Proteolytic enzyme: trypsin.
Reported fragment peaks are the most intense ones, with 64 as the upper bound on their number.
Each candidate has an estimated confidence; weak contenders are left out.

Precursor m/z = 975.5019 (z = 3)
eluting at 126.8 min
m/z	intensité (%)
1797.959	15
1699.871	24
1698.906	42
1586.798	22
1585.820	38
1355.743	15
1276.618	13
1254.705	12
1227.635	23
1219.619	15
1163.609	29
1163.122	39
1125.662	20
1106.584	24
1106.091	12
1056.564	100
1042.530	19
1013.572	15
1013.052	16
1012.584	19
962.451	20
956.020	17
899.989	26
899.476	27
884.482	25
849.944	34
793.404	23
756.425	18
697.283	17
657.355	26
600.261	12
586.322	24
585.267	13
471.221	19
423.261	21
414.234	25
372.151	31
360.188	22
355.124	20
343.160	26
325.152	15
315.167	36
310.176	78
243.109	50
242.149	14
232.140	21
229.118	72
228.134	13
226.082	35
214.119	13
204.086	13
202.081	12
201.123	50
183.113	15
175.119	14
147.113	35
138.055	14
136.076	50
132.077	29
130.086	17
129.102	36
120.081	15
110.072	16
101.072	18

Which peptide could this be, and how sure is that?
VENQENVSNLVIDDTELKQVAYIYK (0.99)

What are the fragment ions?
[(101.072, "immonium Q"), (129.102, "y1-H2O+"), (130.086, "y1-NH3+"), (136.076, "immonium Y"), (147.113, "y1+"), (201.123, "a2+"), (202.081, "int. SN"), (214.119, "int. NV"), (228.134, "int. NL"), (229.118, "b2+"), (243.109, "int. NQ"), (310.176, "y2+"), (315.167, "a3+"), (325.152, "b3-H2O+"), (343.160, "b3+"), (372.151, "int. ENQ"), (414.234, "int. VSNL"), (423.261, "y3+"), (471.221, "b4+"), (586.322, "y4+"), (600.261, "b5+"), (657.355, "y5+"), (697.283, "b6-NH3+"), (756.425, "y6+"), (793.404, "y13++"), (849.944, "y14++"), (884.482, "y7+"), (899.476, "y15++"), (956.020, "y16++"), (1012.584, "y8+"), (1013.052, "y17++"), (1056.564, "y18++"), (1106.091, "y19++"), (1106.584, "y19++ iso1"), (1125.662, "y9+"), (1163.122, "y20++"), (1227.635, "y21++"), (1254.705, "y10+"), (1355.743, "y11+"), (1585.820, "y13+"), (1698.906, "y14+"), (1797.959, "y15+")]